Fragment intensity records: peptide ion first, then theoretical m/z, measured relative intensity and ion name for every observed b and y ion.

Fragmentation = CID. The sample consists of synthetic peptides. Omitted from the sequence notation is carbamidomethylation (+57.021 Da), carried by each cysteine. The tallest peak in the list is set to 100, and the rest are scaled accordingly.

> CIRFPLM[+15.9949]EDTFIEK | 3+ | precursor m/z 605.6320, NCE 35
195.123	1	y3²⁺
274.122	7	b2
276.155	8	y2
289.149	2	b4²⁺
319.181	3	y5²⁺
337.676	23	b5²⁺
389.239	8	y3
394.218	38	b6²⁺
430.223	8	b3
441.216	6	y7²⁺
467.736	80	b7²⁺
514.734	52	y8²⁺
532.257	21	b8²⁺
536.308	8	y4
571.276	11	y9²⁺
577.292	58	b4
619.802	15	y10²⁺
637.356	29	y5
640.294	3	b10²⁺
674.344	8	b5
693.336	11	y11²⁺
713.828	6	b11²⁺
752.383	26	y6
770.370	19	b12²⁺
771.387	100	y12²⁺
787.428	42	b6
827.929	8	y13²⁺
834.892	12	b13²⁺
881.425	54	y7
934.464	7	b7
1028.460	33	y8
1063.506	3	b8
1141.545	1	y9
1178.533	1	b9
1279.581	1	b10

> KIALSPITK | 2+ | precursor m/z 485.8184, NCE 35
147.113	1	y1
242.186	8	b2
248.160	6	y2
257.173	1	b5²⁺
273.168	1	y5²⁺
305.700	1	b6²⁺
313.223	3	b3
329.710	1	y6²⁺
361.245	1	y3
362.242	1	b7²⁺
365.229	1	y7²⁺
412.766	2	b8²⁺
421.771	2	y8²⁺
426.307	6	b4
458.297	11	y4
513.340	3	b5
545.329	18	y5
610.392	1	b6
658.413	19	y6
723.476	8	b7
729.451	100	y7
824.524	9	b8
842.535	74	y8

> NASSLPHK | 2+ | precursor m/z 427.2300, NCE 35
147.113	4	y1
186.087	31	b2
273.119	4	b3
284.172	3	y2
334.690	6	y6²⁺
354.177	1	b7²⁺
360.151	1	b4
370.208	17	y7²⁺
381.224	18	y3
473.235	3	b5
494.309	6	y4
570.288	1	b6
581.341	28	y5
668.373	100	y6
707.347	10	b7
739.410	3	y7

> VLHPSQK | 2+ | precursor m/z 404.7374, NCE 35
147.113	3	y1
213.160	13	b2
224.139	1	b4²⁺
230.132	1	y4²⁺
275.171	2	y2
298.661	100	y5²⁺
350.219	45	b3
355.203	13	y6²⁺
362.203	6	y3
447.271	1	b4
459.256	62	y4
534.303	1	b5
596.315	49	y5
662.362	8	b6
709.399	2	y6

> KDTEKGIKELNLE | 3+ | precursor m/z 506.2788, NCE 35
148.060	4	y1
244.129	1	b2
261.145	7	y2
301.661	1	b5²⁺
330.172	1	b6²⁺
345.177	1	b3
375.187	1	y3
386.714	5	b7²⁺
429.750	1	y7²⁺
450.761	1	b8²⁺
458.261	1	y8²⁺
474.219	2	b4
488.271	1	y4
515.282	1	b9²⁺
522.308	1	y9²⁺
571.824	6	b10²⁺
602.314	6	b5
617.314	1	y5
628.846	24	b11²⁺
637.354	4	y11²⁺
659.336	1	b6
685.388	100	b12²⁺
694.867	16	y12²⁺
745.409	2	y6
772.420	2	b7
858.493	1	y7
900.515	1	b8
915.515	1	y8
1029.557	1	b9
1043.609	1	y9
1142.642	1	b10
1256.684	1	b11

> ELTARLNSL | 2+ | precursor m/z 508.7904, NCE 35
219.134	93	y2
243.134	28	b2
286.164	1	b5²⁺
333.177	31	y3
337.203	1	y6²⁺
342.706	1	b6²⁺
344.182	6	b3
387.727	40	y7²⁺
399.727	5	b7²⁺
415.219	3	b4
443.243	59	b8²⁺
444.269	20	y8²⁺
446.261	26	y4
571.320	13	b5
602.362	38	y5
673.399	37	y6
684.404	17	b6
774.447	100	y7
798.447	38	b7
885.479	14	b8
887.531	1	y8

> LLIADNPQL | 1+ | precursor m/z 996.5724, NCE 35
340.259	13	b3
357.213	62	y3
411.297	10	b4
471.256	28	y4
526.324	13	b5
586.283	10	y5
640.366	100	b6
657.320	34	y6
737.419	16	b7
770.404	57	y7
865.478	64	b8
883.488	4	y8

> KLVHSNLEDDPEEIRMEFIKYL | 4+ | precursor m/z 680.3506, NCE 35
212.134	1	y3²⁺
227.134	1	b6³⁺
239.660	1	b4²⁺
242.186	1	b2
283.176	1	b5²⁺
295.165	11	y2
340.198	4	b6²⁺
341.255	3	b3
342.210	2	y5²⁺
367.204	1	y8³⁺
384.528	1	b10³⁺
396.740	10	b7²⁺
423.260	5	y3
459.893	2	b12³⁺
461.261	20	b8²⁺
472.252	1	y7²⁺
478.314	8	b4
490.927	1	y11³⁺
518.775	12	b9²⁺
523.278	45	y12³⁺
536.344	2	y4
540.602	1	b14³⁺
550.302	7	y8²⁺
561.620	4	y13³⁺
565.346	3	b5
576.288	27	b10²⁺
592.636	2	b15³⁺
599.962	3	y14³⁺
606.844	23	y9²⁺
624.815	2	b11²⁺
636.316	8	b16³⁺
679.330	1	b17³⁺
679.389	1	b6
683.413	1	y5
689.336	2	b12²⁺
728.353	5	b18³⁺
735.887	8	y11²⁺
747.696	3	y18³⁺
753.857	9	b13²⁺
784.413	100	y12²⁺
792.473	6	b7
793.383	15	y19³⁺
808.746	3	b20³⁺
810.399	1	b14²⁺
812.455	2	y6
841.927	23	y13²⁺
863.100	7	b21³⁺
864.100	23	y21³⁺
888.450	2	b15²⁺
899.440	63	y14²⁺
921.515	4	b8
943.496	1	y7
953.970	6	b16²⁺
963.961	31	y15²⁺
1018.491	6	b17²⁺
1020.503	13	y16²⁺
1036.542	2	b9
1077.525	1	y17²⁺
1092.026	16	b18²⁺
1099.597	1	y8
1121.041	2	y18²⁺
1148.568	28	b19²⁺
1151.569	9	b10
1189.570	1	y19²⁺
1212.615	1	b20²⁺
1212.681	1	y9
1248.622	1	b11
1295.646	1	y21²⁺
1341.724	1	y10
1377.664	1	b12
1470.766	1	y11
1506.707	1	b13
1567.819	1	y12
1619.791	1	b14
1682.846	1	y13

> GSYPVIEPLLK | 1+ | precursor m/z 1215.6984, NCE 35
373.281	2	y3
405.177	1	b4
470.334	100	y4
504.245	2	b5
599.376	20	y5
617.329	2	b6
712.460	26	y6
746.372	5	b7
811.529	2	y7
843.425	2	b8
908.582	54	y8
956.509	11	b9
1069.593	24	b10
1071.645	13	y9
1158.677	1	y10

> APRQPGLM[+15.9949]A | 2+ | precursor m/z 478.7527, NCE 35
169.097	1	b2
227.132	1	b4²⁺
237.090	18	y2
304.169	1	b6²⁺
325.198	3	b3
350.174	4	y3
360.711	6	b7²⁺
394.708	1	y7²⁺
407.196	1	y4
434.229	100	b8²⁺
443.234	27	y8²⁺
453.257	24	b4
504.249	23	y5
550.310	2	b5
607.331	6	b6
632.307	1	y6
720.415	41	b7
788.408	4	y7
867.451	1	b8
885.461	1	y8

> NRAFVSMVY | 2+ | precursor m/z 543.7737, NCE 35
182.081	12	y1
245.132	1	b4²⁺
271.151	1	b2
281.150	8	y2
338.182	1	b6²⁺
342.188	1	b3
403.703	15	b7²⁺
412.190	2	y3
453.237	100	b8²⁺
486.752	1	y8²⁺
489.257	3	b4
499.222	9	y4
588.325	13	b5
598.291	2	y5
675.357	3	b6
745.359	1	y6
806.398	26	b7
816.396	1	y7
905.466	31	b8
972.497	1	y8